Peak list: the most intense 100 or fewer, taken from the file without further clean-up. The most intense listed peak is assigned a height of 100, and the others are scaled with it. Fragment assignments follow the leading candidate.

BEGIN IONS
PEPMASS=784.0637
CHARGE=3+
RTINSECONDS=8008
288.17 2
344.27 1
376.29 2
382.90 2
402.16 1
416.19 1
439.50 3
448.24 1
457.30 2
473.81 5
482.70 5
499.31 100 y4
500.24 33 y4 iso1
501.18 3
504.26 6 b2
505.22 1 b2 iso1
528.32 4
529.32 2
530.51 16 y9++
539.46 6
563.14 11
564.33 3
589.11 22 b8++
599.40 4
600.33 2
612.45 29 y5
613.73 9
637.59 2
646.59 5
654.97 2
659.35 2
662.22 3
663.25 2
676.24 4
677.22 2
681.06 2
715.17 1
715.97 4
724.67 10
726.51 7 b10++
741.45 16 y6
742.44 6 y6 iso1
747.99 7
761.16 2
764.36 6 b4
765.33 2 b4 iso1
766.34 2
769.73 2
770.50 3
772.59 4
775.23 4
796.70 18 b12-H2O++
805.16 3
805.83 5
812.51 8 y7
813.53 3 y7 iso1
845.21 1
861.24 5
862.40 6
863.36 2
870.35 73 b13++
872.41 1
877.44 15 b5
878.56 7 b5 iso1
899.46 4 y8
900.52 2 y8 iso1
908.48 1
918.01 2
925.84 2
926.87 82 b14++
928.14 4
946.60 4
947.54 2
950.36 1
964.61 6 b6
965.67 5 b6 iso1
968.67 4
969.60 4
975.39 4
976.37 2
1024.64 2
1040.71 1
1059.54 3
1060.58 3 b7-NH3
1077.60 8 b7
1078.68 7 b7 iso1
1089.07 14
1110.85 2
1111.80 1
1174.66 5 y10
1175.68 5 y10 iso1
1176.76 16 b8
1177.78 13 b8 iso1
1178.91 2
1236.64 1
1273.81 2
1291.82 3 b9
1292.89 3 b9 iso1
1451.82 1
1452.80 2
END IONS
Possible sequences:
1. [+229.1629]-NC[+57.0215]PYLSLVDC[+57.0215]SAELPNLR [high, 99%]
Modifications: a TMT 6/10/11-plex tag on the N-terminus, carbamidomethylation on C2 and carbamidomethylation on C10; Theoretical neutral mass: 2349.1660 Da; Precursor error: +1.4 ppm; Share of listed intensity explained: 71%; Bonds covered: 12 of 17; From protein: S-adenosyl-L-methionine-dependent methyltransferases superfamily protein (PAPYR_4433, A0ABQ8UN05); Neutral mass: 2349.169 Da; Stretches of unproven order: N1-C2, P3-Y4, P15-R18

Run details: Organism(s): Paratrimastix pyriformis. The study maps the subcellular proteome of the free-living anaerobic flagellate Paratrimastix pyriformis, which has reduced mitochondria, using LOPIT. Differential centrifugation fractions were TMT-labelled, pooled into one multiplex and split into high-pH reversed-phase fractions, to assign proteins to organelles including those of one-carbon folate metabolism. Proteins were digested with trypsin. The instrument was Orbitrap Fusion, and the fragmentation method was CID. Fragments were measured at unit resolution, so match them within 0.5 m/z.